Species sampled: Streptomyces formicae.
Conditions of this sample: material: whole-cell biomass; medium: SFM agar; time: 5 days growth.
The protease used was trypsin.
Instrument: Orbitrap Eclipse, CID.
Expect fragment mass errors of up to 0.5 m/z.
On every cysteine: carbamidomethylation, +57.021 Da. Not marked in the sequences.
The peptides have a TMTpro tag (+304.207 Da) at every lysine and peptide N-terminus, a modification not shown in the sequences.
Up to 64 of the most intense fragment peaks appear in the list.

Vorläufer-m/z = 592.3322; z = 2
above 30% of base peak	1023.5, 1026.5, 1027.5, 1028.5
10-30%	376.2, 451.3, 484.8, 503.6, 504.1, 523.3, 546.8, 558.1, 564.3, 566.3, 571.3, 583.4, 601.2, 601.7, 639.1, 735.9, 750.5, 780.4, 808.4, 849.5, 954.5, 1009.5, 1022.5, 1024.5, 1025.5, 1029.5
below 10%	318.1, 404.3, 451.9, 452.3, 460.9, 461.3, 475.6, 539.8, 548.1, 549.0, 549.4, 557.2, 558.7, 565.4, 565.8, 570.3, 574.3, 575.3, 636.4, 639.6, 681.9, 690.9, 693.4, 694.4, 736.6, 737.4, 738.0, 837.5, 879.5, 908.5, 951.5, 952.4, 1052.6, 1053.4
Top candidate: AFLNVCR
Chance of being right: 0.90
Modified residues: only the fixed ones; Calculated mass: 1182.6504 Da; From protein: Phenylpropionate dioxygenase-related ring-hydroxylating dioxygenase, large terminal subunit (KY5_1142, A0A291Q322); Residues: 74-80; Species: Streptomyces formicae; Order not shown by the fragments: none
Interpreted peaks:
  548.1 y4
  808.4 y6
  376.2 b1
  523.3 b2
  636.4 b3
  750.5 b4
  849.5 b5
  1009.5 b6
  318.1 y2-NH3
  583.4 prec-H2O++